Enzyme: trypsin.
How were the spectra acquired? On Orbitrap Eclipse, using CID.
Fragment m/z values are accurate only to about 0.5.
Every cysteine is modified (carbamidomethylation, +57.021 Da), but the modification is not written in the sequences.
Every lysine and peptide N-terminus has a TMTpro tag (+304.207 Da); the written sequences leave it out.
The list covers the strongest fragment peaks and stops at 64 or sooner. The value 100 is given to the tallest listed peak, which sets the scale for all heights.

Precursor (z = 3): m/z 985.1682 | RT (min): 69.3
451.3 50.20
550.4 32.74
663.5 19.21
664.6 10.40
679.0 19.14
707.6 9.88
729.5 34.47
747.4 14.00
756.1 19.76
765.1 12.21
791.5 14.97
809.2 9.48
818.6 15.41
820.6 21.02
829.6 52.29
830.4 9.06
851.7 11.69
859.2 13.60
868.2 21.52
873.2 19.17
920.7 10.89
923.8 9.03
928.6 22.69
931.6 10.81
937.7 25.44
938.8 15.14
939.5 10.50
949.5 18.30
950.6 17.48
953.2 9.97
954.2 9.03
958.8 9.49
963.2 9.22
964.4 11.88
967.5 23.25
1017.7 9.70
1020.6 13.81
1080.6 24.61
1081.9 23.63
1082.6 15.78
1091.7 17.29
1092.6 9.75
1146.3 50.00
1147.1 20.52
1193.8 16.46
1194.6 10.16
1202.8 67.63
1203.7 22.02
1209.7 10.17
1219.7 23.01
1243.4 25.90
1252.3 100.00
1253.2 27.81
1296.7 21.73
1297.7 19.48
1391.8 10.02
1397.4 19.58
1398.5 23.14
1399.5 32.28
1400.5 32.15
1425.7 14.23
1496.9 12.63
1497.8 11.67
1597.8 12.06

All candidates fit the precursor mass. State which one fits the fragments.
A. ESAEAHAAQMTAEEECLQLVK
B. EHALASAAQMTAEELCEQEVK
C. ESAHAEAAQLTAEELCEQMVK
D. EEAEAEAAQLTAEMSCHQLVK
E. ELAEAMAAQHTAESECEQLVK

The answer is E.

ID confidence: 99%
Fragment matches: 1252.3 = b20(2+); 1202.8 = b19(2+); 829.6 = b13(2+); 451.3 = y1; 1146.3 = b18(2+); 729.5 = b11(2+); 550.4 = y2; 937.7 = b15(2+); 1080.6 = y6; 1081.9 = b17(2+); 967.5 = y14(2+); 1219.7 = b9; 928.6 = b15-H2O(2+); 1296.7 = y8; 868.2 = y12(2+); 820.6 = b13-H2O(2+); 756.1 = b12-H2O(2+); 1297.7 = y8 M+1; 663.5 = y3; 873.2 = b14(2+); 679.0 = b10(2+); 949.5 = b6; 1091.7 = b8; 818.6 = b5; 791.5 = y4; 1425.7 = y9; 747.4 = b4; 1020.6 = b7; 1496.9 = y10; 765.1 = b12(2+); 1597.8 = y11; 1497.8 = y10 M+1; 920.7 = y5; 664.6 = y3 M+1; 1209.7 = y7; 1092.6 = b8 M+1; 1017.7 = b16(2+)